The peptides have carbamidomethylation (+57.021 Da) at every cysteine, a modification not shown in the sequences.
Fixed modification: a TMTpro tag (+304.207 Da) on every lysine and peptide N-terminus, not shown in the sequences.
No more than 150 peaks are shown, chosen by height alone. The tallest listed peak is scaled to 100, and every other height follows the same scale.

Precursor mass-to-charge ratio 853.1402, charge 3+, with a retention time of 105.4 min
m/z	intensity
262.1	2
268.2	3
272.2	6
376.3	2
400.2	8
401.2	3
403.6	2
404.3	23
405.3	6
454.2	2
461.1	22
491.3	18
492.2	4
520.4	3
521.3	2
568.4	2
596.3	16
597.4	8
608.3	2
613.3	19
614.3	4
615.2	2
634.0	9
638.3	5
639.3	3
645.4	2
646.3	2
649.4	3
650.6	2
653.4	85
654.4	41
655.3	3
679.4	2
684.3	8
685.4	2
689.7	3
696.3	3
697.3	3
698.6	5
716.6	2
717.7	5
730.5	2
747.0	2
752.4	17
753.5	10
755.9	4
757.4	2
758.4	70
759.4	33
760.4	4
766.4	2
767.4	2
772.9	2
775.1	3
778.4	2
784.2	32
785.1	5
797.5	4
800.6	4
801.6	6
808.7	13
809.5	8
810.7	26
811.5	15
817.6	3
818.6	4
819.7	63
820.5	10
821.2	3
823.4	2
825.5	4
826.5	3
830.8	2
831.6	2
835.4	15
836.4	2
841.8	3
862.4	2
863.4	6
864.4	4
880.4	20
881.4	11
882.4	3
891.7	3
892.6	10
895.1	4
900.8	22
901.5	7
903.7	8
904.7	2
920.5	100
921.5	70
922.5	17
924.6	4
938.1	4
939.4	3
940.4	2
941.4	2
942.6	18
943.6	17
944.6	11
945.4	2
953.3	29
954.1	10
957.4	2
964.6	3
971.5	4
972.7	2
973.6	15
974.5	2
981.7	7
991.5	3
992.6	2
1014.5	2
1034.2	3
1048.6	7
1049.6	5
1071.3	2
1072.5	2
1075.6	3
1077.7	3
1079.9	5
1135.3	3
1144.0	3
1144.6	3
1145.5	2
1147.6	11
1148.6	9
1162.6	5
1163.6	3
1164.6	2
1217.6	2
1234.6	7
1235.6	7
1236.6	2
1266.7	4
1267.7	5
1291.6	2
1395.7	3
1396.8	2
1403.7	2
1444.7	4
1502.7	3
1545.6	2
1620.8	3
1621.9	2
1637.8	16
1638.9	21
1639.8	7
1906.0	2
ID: VSPGLPSPNLENGAPAVGPVQPR
Confidence in the match: very strong, 99%
Next best: none
Mods: only the fixed ones; Chemical formula: C107[13C]7H186N30[15N]2O34; Calculated monoisotopic mass: 2556.3985 Da; Precursor error: +0.1 ppm; Backbone bonds with an ion: 16 of 22; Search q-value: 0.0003; From protein: LIM domain-containing protein 1 (LIMD1, Q9UGP4); Species: Homo sapiens; Neutral mass: 2556.399 Da; Residues the ladder does not order: P3-G4, P6-S7, P8-L10, P19-V20, P22-R23
Matched peaks: 272.2: y2+, 400.2: y3+, 401.2: y3+ isotope, 404.3: b1+, 405.3: b1+ isotope, 461.1: y9++, 491.3: b2+, 492.2: b2+ isotope, 596.3: y5+, 597.4: y5+ isotope, 634.0: b10++, 645.4: b4+, 653.4: y6+, 654.4: y6+ isotope, 752.4: y7+, 753.5: y7+ isotope, 758.4: b5+, 759.4: b5+ isotope, 784.2: b13++, 808.7: y16++, 810.7: b14-H2O++, 819.7: b14++, 823.4: y8+, 900.8: y18++, 920.5: y9+, 921.5: y9+ isotope, 924.6: b7-H2O+, 942.6: b7+, 953.3: b17++, 973.6: y10-H2O+, 974.5: y10-H2O+ isotope, 991.5: y10+, 992.6: y10+ isotope, 1034.2: y21++, 1048.6: y11+, 1049.6: y11+ isotope, 1077.7: y22++, 1162.6: y12+, 1163.6: y12+ isotope, 1266.7: b10+, 1291.6: y13+, 1395.7: b11+, 1396.8: b11+ isotope, 1637.8: b14+

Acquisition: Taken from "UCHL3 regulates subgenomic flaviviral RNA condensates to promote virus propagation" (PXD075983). Sample species: Homo sapiens. Biotin-labelled proteins captured on streptavidin magnetic beads, eluted by boiling, digested, TMT labelled, peptides fractionated; LC-MS/MS on Q Exactive Orbitrap. The sample: strain: HEK293; material: streptavidin pulldown of cell lysate; extract: biotinylated proteins (BASU proximity labelling, streptavidin enrichment); mixed conditions: ZIKV sfRNA-BoxB or control RNA motif, Zika virus or mock infection. The protease here was trypsin. Instrument: Q Exactive HF, CID. Fragment masses are of low resolution, good to about 0.5 m/z.